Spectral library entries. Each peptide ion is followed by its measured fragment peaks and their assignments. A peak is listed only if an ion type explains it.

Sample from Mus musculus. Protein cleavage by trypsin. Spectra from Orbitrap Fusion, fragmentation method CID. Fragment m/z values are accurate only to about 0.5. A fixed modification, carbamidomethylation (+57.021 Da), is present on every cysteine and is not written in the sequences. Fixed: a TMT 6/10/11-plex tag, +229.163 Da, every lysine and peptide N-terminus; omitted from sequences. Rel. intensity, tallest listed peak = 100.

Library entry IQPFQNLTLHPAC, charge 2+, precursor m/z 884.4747
x=343.4 y=5.7 <b1>
x=347.2 y=21.3 <y3>
x=466.3 y=16.7 <y4-18>
x=471.4 y=21.4 <b2>
x=484.3 y=7.2 <y4>
x=568.6 y=5.1 <b3>
x=697.6 y=27.4 <b4-18>
x=711.5 y=77.0 <b10^2+>
x=715.7 y=8.1 <b4>
x=760.1 y=12.5 <b11^2+>
x=795.6 y=45.1 <b12^2+>
x=843.6 y=15.5 <b5>
x=875.4 y=12.2 <precursor-18^2+>
x=957.7 y=6.9 <b6>
x=1070.8 y=15.9 <b7>
x=1153.8 y=6.5 <b8-18>
x=1171.8 y=25.8 <b8>
x=1266.9 y=18.4 <b9-18>
x=1284.9 y=100.0 <b9>
x=1285.7 y=5.1 <b9 13C>
x=1297.8 y=19.7 <y11>
x=1298.9 y=5.0 <y11 13C>
x=1394.0 y=5.5 <a10>
x=1422.0 y=75.3 <b10>
Est. probability: 0.99

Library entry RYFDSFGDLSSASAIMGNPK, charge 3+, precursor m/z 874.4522
x=376.5 y=7.2 <y1>
x=473.4 y=49.7 <y2>
x=587.5 y=11.1 <y3>
x=609.3 y=19.5 <b8^2+>
x=644.5 y=49.3 <y4>
x=645.5 y=16.8 <y4 13C>
x=709.6 y=10.6 <b10^2+>
x=753.1 y=8.8 <b11^2+>
x=758.6 y=7.1 <y5-17>
x=775.5 y=45.1 <y5>
x=776.4 y=12.4 <y5 13C>
x=779.6 y=13.3 <b12-18^2+>
x=788.6 y=17.3 <b12^2+>
x=823.1 y=12.6 <b13-18^2+>
x=832.1 y=26.6 <b13^2+>
x=858.5 y=29.0 <b14-18^2+>
x=862.5 y=15.2 <y15^2+>
x=888.6 y=11.4 <y6>
x=924.0 y=33.9 <b15^2+>
x=989.9 y=63.6 <b16^2+>
x=1018.5 y=22.0 <b17^2+>
x=1046.7 y=10.3 <y8>
x=1075.5 y=100.0 <b18^2+>
x=1404.9 y=9.8 <y12>
Est. probability: 0.99